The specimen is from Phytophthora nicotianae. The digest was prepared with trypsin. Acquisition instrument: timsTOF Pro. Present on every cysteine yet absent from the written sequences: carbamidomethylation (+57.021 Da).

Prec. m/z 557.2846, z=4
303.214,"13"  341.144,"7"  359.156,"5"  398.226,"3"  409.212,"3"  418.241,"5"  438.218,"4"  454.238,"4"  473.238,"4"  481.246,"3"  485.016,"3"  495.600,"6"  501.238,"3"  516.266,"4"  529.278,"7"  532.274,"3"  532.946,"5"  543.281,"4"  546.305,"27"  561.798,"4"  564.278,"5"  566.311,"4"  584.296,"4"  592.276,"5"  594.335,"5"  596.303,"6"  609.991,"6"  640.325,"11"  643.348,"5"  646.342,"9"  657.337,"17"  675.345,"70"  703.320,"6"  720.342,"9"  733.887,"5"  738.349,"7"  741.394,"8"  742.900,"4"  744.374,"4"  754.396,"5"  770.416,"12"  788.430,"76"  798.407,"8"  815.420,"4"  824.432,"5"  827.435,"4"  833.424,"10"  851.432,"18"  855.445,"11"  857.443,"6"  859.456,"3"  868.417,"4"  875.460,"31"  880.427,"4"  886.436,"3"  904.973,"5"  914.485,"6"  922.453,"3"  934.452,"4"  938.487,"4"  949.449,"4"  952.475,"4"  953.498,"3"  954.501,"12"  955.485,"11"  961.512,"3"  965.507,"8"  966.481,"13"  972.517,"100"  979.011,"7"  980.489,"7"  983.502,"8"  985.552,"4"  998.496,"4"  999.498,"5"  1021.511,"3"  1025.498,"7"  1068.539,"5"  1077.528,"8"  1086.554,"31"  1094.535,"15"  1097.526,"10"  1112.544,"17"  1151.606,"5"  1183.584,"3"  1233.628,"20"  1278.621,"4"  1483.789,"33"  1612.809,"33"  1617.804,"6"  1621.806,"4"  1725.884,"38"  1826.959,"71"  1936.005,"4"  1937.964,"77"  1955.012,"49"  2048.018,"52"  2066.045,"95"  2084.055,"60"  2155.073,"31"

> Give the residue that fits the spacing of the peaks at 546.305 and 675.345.
The step is 129.040; glutamate (E) has residue mass 129.043 and matches it.

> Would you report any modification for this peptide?
No modifications to list.

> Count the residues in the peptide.
It has 19 residues.

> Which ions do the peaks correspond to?
303.214: y2; 359.156: int EQT; 418.241: y3; 473.238: a5; 481.246: int TLEH; 501.238: b5; 529.278: y4-NH3; 546.305: y4; 596.303: b6-H2O; 657.337: y5-H2O; 675.345: y5; 733.887: y12-NH3++; 770.416: y6-H2O; 788.430: y6; 798.407: y13-NH3++; 857.443: y7-H2O; 875.460: y7; 880.427: b8; 904.973: y15-H2O++; 954.501: y8-H2O; 955.485: y8-NH3; 972.517: y8; 1068.539: y9-H2O; 1086.554: y9; 1233.628: y10; 1483.789: y12; 1612.809: y13; 1725.884: y14; 1826.959: y15; 1937.964: y16-NH3; 1955.012: y16; 2066.045: y17-H2O; 2084.055: y17; 2155.073: y18

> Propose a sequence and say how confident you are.
AAEQTLEHLFNPSLEQDKR, secure, 99%

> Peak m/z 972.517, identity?
Ion: y8. m/z: 972.517. Corresponds to the last 8 residues (PSLEQDKR), charge 1+.

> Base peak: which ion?
That peak, m/z 972.517, is y8: the last 8 residues (PSLEQDKR), charge 1+.